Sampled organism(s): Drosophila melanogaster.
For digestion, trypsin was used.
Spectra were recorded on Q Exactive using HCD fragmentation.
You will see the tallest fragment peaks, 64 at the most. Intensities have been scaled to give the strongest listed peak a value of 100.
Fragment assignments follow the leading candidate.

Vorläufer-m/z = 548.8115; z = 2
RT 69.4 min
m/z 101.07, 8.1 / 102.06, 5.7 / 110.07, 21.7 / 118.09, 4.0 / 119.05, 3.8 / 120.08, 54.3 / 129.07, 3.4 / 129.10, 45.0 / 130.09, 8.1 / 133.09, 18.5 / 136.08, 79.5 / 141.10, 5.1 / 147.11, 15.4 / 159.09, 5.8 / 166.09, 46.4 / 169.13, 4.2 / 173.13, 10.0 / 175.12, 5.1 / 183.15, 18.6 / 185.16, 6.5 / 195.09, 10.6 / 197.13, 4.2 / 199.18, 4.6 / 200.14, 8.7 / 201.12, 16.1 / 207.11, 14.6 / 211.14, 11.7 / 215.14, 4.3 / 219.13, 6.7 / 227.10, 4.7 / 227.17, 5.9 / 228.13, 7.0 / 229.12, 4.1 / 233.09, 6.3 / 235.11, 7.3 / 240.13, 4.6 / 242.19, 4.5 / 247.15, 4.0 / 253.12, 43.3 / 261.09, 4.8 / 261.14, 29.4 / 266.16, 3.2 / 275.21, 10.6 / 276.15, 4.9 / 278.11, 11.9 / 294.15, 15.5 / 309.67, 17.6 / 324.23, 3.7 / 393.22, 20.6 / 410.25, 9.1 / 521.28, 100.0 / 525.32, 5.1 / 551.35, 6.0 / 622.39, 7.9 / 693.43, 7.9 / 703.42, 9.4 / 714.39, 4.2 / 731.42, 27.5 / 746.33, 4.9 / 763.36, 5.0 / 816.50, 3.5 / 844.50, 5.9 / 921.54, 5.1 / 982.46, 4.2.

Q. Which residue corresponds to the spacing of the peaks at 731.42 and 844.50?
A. gap=113.08; residue=leucine or isoleucine (L/I); residue mass=113.08

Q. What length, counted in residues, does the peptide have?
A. It has 10 residues.

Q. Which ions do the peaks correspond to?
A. y1 = 166.09, y2 = 253.12, b2 = 195.09, b3 = 294.15, b4 = 393.22, b5 = 521.28, b5^2 = 261.14, b6^2 = 309.67, b7 = 731.42, b8 = 844.50, y2-18 = 235.11, b3-18 = 276.15, b7-17 = 714.39, a3 = 266.16, a7 = 703.42, a8 = 816.50, internal LS-28 = 173.13, internal PL-28 = 183.15, internal LL-28 = 199.18, internal VQ-28 = 200.14, internal LS = 201.12, internal PL = 211.14, internal LL = 227.17, internal VQ = 228.13, internal PLL = 324.23, imm(Q) = 101.07, imm(H) = 110.07, imm(F) = 120.08

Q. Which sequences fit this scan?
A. HGVVQPLLSF (confidence 0.99)

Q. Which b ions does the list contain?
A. b2, b3, b4, b5, b6, b7 and b8.

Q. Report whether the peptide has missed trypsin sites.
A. None present.

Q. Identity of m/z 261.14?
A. For m/z 261.14, the assignment is b5^2: the first 5 residues (HGVVQ), charge 2+.

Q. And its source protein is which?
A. Karyopherin alpha 3 (Kap-alpha3, O76522), residues 193 to 202.